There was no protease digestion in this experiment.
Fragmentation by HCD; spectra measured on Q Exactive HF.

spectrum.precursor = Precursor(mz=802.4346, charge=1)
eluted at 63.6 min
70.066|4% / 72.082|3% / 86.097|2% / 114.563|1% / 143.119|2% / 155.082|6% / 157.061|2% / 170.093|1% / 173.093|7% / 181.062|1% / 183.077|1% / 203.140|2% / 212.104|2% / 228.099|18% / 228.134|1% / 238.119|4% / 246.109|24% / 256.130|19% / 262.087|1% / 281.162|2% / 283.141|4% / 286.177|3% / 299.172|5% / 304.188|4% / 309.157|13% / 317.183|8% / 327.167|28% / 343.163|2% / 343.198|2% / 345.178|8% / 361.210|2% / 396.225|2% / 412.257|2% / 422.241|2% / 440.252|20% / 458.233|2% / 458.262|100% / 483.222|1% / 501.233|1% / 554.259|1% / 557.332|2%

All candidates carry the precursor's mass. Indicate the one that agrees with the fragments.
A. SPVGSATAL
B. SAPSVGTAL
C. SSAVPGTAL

Candidate C.

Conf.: very strong, 99%
Annotated peaks: y2 203.140, y3 304.188, y4 361.210, y5 458.262, y6 557.332, b3 246.109, b4 345.178, y3-18 286.177, y4-18 343.198, y5-18 440.252, b4-18 327.167, a4 317.183, int(PG) 155.082, int(TA) 173.093, int(PGT-18) 238.119, int(PGT) 256.130, imm P 70.066, imm V 72.082, imm L/I 86.097